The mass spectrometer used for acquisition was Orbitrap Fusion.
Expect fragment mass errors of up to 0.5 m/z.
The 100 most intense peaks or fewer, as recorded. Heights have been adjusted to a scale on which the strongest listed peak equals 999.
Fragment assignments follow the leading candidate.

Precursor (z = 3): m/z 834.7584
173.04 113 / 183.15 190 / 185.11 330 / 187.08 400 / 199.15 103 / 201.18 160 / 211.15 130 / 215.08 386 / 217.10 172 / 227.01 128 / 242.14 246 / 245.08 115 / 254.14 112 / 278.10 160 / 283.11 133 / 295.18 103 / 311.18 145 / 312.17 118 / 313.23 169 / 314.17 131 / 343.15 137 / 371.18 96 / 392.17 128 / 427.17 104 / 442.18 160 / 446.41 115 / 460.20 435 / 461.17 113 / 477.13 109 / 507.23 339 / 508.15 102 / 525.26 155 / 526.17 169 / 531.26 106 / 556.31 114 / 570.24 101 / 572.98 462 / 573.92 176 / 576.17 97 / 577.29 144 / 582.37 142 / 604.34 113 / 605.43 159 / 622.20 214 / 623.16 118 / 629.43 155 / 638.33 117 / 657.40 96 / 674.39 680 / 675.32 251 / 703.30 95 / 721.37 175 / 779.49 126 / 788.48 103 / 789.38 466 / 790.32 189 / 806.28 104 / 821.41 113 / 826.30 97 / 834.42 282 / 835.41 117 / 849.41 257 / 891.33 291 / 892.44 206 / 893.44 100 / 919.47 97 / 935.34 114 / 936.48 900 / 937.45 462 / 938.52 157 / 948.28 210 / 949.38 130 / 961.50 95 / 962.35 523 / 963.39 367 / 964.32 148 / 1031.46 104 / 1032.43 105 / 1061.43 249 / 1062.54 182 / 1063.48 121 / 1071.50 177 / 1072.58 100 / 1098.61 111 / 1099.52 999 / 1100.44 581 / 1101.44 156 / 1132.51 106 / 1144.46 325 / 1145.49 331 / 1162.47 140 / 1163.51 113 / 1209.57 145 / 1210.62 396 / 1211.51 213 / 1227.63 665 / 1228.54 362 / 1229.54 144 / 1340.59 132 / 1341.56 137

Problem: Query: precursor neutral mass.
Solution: 2501.253 Da, which is the difference m/z − 1.00728 multiplied by 3.

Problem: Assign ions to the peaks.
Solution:
185.11	y1 +R[+10.0083]
313.23	y2 +Q
460.20	y3 +F
674.39	y5 +TL
789.38	y6 +D
936.48	y7 +F
1099.52	y8 +Y
1227.63	y9 +Q
1340.59	y10 +L
721.37	y11(2+) +T
211.15	b2 +IP
891.33	b8
962.35	b9 +A
1061.43	b10 +V
531.26	b10(2+)
1162.47	b11 +T
638.33	b12(2+) +L
295.18	y2-18
442.18	y3-18
556.31	y4-17
919.47	y7-17
1209.57	y9-18
572.98	b11-18(2+)
629.43	b12-18(2+)
183.15	a2
461.17	y3 isotope
675.32	y5 isotope
790.32	y6 isotope
892.44	b8 isotope
937.45	y7 isotope
963.39	b9 isotope
1062.54	b10 isotope
1100.44	y8 isotope
1163.51	b11 isotope
1228.54	y9 isotope
1341.56	y10 isotope

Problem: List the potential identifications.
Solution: IPFFDDVGAVTLQYFDTLFQR[+10.0083] - almost certain